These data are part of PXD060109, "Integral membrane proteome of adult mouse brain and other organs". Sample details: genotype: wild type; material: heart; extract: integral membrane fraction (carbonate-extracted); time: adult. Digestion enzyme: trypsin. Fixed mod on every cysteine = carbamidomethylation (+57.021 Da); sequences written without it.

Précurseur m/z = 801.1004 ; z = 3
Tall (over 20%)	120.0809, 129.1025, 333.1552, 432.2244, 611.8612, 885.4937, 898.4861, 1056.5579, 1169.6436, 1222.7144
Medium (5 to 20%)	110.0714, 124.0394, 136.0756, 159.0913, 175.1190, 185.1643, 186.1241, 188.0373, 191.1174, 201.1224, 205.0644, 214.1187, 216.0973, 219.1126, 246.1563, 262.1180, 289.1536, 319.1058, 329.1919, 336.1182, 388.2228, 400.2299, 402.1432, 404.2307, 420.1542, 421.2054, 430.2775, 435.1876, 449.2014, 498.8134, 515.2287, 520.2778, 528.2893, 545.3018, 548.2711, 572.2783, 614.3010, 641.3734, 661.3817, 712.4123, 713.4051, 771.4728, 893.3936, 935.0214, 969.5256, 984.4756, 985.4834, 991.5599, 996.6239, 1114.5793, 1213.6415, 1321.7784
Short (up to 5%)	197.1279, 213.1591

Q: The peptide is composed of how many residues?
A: A total of 22 residues.

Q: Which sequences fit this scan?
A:
#1 GM(ox)NTLVGYDLVPEPKIIDAALR 99%

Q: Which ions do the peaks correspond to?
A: 136.0756 is immonium Y, 175.1190 is y1, 205.0644 is b2, 319.1058 is b3, 336.1182 is internal GYD, 402.1432 is b4-H2O, 420.1542 is b4, 430.2775 is y4, 435.1876 is internal VGYD, 449.2014 is internal GYDL, 498.8134 is y9++, 515.2287 is b5-H2O, 545.3018 is y5, 611.8612 is y11++, 614.3010 is b6-H2O, 771.4728 is y7, 885.4937 is y16++, 935.0214 is y17++, 991.5599 is y18++, 996.6239 is y9, 1222.7144 is y11, 1321.7784 is y12
Looks chimeric with: AFNVISAWALQAGPR [z=2] - 219.1126 is b2, 329.1919 is y3, 333.1552 is b3, 400.2299 is y4, 432.2244 is b4, 528.2893 is y5, 641.3734 is y6, 712.4123 is y7, 898.4861 is y8, 969.5256 is y9, 1056.5579 is y10, 1169.6436 is y11